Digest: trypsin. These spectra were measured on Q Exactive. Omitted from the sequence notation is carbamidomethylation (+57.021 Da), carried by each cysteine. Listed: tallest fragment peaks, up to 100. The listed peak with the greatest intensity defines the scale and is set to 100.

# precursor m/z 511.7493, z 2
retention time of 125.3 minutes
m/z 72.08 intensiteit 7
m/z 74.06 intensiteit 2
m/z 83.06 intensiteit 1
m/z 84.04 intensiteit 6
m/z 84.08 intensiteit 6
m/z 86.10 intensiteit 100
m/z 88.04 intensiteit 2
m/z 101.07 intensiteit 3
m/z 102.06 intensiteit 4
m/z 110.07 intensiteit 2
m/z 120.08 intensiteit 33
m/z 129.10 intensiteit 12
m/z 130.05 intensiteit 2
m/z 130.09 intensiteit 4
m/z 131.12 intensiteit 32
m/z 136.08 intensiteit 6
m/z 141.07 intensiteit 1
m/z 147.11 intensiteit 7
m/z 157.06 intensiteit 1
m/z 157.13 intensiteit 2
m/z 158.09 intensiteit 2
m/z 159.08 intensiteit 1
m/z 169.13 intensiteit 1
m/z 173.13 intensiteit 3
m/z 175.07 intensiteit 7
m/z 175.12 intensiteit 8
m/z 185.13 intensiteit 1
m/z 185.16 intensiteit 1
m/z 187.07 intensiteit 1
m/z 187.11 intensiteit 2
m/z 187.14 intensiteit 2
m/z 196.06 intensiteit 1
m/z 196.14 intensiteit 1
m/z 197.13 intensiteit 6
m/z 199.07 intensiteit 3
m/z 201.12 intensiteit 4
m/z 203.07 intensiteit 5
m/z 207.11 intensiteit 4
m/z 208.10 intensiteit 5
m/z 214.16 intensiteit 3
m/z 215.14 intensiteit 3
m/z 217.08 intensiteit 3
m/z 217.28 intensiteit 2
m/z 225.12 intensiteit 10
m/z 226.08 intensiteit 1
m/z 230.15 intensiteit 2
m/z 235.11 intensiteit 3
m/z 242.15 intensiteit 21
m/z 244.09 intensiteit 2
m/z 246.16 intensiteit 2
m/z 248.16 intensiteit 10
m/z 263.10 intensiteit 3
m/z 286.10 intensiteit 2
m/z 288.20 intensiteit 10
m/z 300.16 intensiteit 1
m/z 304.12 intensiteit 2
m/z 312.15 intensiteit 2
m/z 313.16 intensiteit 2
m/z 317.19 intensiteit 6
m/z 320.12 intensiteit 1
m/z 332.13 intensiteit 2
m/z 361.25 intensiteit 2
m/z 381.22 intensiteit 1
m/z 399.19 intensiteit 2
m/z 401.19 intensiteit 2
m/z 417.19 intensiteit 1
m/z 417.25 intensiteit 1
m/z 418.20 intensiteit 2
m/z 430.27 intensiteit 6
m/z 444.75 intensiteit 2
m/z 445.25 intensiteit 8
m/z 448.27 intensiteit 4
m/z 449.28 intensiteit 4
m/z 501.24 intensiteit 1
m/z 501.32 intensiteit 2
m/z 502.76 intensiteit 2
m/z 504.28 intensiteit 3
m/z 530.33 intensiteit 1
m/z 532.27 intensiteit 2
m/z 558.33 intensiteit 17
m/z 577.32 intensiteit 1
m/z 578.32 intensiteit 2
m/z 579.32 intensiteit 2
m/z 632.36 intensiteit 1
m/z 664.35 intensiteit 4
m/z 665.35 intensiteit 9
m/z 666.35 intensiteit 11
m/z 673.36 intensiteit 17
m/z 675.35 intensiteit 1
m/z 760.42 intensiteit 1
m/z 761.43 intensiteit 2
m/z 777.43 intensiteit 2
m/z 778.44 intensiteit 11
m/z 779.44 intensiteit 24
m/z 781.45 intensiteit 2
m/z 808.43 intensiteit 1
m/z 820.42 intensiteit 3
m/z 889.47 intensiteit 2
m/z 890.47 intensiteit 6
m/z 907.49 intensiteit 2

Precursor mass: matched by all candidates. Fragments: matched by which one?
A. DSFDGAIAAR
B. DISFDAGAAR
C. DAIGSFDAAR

Option A. Matched b and y ions: 9 for A, 4 for B and 4 for C.

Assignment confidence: very high
Labelled peaks: 86.10 -> imm. L/I | 120.08 -> imm. F | 242.15 -> internal GAI | 558.33 -> y6 | 673.36 -> y7 | 175.12 -> y1 | 175.07 -> a2 | 430.27 -> y4 | 317.19 -> y3 | 203.07 -> b2 | 820.42 -> y8 | 501.32 -> y5 | 244.09 -> internal DGA | 88.04 -> a1 | 332.13 -> b3-H2O | 246.16 -> y2 | 158.09 -> y1-NH3 | 320.12 -> internal FDG | 300.16 -> y3-NH3